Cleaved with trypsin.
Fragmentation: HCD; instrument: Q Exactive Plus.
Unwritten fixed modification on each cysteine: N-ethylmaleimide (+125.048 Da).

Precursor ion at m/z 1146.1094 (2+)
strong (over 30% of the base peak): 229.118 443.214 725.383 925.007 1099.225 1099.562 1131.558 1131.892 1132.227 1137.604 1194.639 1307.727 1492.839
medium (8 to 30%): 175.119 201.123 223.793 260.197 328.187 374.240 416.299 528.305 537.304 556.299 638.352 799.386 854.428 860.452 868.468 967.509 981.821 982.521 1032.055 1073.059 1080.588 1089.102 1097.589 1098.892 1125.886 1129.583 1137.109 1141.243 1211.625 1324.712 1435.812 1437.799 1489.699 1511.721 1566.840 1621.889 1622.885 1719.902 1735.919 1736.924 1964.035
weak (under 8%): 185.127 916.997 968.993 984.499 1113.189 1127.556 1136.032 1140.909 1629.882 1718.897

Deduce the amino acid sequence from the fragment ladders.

A precursor at m/z 1146.1094 with charge 2+ means a neutral mass of 2290.204 Da.

Start at 19.018 (water plus a proton) and follow the y series from the C-terminus:
y2 260.197: +241.179 = a gap that fits K + L/I (order open)
y3 374.240: +114.043 = N
y4 537.304: +163.064 = Y
y5 638.352: +101.048 = T
y6 725.383: +87.031 = S
y7 854.428: +129.045 = E
y8 967.509: +113.081 = L/I
y9 1080.588: +113.079 = L/I
y10 1194.639: +114.051 = N
y11 1307.727: +113.088 = L/I
y12 1435.812: +128.085 = K
y13 1492.839: +57.027 = G
y14 1621.889: +129.050 = E
y15 1735.919: +114.030 = N
y17 1964.035: +228.116 = a gap that fits D + L/I, or E + V (order open)
Between the last y ion and the whole peptide (MH+): 327.18 = a gap, not read here

The b series goes from the N-terminus, and its starting value is a proton (1.007):
b2 229.118: +228.111 = a gap that fits D + L/I, or E + V, or M + P (order open)
b3 328.187: +99.069 = V
b4 443.214: +115.027 = D
b5 556.299: +113.085 = L/I
b7 799.386: +243.087 = a gap that fits D + Q, or E + N, or G + W (order open)
b9 984.499: +185.113 = a gap that fits G + K (order open)
b10 1097.589: +113.090 = L/I
b11 1211.625: +114.036 = N
b12 1324.712: +113.087 = L/I
b13 1437.799: +113.087 = L/I
b14 1566.840: +129.041 = E

Together the steps give <228.111>VDLNEGKLNLLESTYN<241.179>, with each open stretch written as its mass. Mass does not tell L from I, so L stands for either.

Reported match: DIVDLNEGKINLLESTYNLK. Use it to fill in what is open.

DI weighs 228.111, for the gap of 228.111.
LK weighs 241.179, for the gap of 241.179.
Peptide mass: 2290.206 Da (calculated).

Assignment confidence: near certain, 99%
Fragment matches:
ion	m/z
y2	260.20
y3	374.24
y4	537.30
y5	638.35
y6	725.38
y7	854.43
y8	967.51
y9	1080.59
y10	1194.64
y11	1307.73
y12	1435.81
y13	1492.84
y14	1621.89
y15	1735.92
y15^2+	868.47
y16^2+	925.01
y17	1964.04
y17^2+	982.52
y18^2+	1032.06
b2	229.12
b3	328.19
b4	443.21
b5	556.30
b7	799.39
b9	984.50
b10	1097.59
b11	1211.63
b12	1324.71
b13	1437.80
b14	1566.84
b19^2+	1073.06
y15-NH3	1718.90
a2	201.12
a5	528.31
precursor-H2O^2+	1137.11
precursor-NH3^2+	1137.60
y14 iso1	1622.89
y15-NH3 iso1	1719.90
y15 iso1	1736.92